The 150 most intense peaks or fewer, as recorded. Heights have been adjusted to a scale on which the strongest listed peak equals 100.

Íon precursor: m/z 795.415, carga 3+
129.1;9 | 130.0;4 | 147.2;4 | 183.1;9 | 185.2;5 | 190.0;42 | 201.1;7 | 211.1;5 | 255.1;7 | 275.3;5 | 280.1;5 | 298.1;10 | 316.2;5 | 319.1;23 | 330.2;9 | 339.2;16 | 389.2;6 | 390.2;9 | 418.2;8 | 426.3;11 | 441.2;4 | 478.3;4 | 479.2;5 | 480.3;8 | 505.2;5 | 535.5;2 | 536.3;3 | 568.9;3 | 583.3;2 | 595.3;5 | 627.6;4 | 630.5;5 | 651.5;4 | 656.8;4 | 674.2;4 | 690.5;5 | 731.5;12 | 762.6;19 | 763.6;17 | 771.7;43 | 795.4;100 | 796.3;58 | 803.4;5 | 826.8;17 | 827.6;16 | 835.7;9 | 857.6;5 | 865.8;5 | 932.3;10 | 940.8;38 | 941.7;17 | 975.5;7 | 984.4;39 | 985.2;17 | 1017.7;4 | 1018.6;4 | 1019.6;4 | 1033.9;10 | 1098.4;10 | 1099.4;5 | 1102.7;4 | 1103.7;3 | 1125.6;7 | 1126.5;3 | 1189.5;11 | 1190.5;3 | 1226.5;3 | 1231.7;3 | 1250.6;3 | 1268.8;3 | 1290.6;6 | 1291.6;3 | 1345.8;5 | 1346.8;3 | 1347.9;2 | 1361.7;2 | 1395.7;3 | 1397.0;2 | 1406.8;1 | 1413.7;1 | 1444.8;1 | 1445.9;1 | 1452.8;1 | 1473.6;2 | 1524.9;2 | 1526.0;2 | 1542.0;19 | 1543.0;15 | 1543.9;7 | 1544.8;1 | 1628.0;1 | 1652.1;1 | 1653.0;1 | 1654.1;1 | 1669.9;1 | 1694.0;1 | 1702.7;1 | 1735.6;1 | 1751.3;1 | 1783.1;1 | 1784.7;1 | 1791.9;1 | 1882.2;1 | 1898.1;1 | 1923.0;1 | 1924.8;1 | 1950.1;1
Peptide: (ac)-M(ox)EVSPLQPVNENMQVNKIKK - 0.99
PTMs: acetylation on the N-terminus and oxidation on M1
Elemental formula: C102H174N28O33S2
Calculated mass: 2383.2240 Da
Matched intensity: 41%
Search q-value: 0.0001
Species: Homo sapiens
Neutral mass: 2383.223 Da
Residues the ladder does not order: N12-M13, Q14-V15, N16-I18
Fragment ions:
y(1)-H2O: 129.1
y(1): 147.2
b(1): 190.0
y(2): 275.3
b(2): 319.1
a(3): 390.2
b(3): 418.2
b(4): 505.2
y(15)+++: 595.3
y(16)+++: 627.6
y(5): 630.5
y(17)+++: 656.8
y(13)-H2O++: 762.6
y(13)++: 771.7
y(14)++: 835.7
y(7): 857.6
y(16)++: 940.8
y(17)++: 984.4
y(18)++: 1033.9
y(19)++: 1098.4
y(9): 1102.7
y(10): 1231.7
y(11): 1345.8
y(11) isotope: 1346.8
y(12): 1444.8
y(13)-NH3: 1524.9
y(13)-NH3 isotope: 1526.0
y(13): 1542.0
y(13) isotope: 1543.0
y(14): 1669.9
y(15): 1783.1

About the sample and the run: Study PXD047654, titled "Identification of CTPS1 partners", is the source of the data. The sample was taken from Homo sapiens. The study asks which proteins associate with the CTP synthetase CTPS1. GFP-tagged CTPS1 or GFP alone was stably expressed in CTPS1-knockout HEK293T cells and pulled down with anti-GFP beads for interactor identification by LC-MS/MS, with four independent samples per bait. The sample: strain: HEK293T; material: cells; extract: GFP-Trap immunoprecipitate, on-bead tryptic digest. The peptides result from digestion with trypsin. Spectra from Orbitrap Fusion, fragmentation method HCD. The fragment scans are low resolution (about ±0.5 m/z).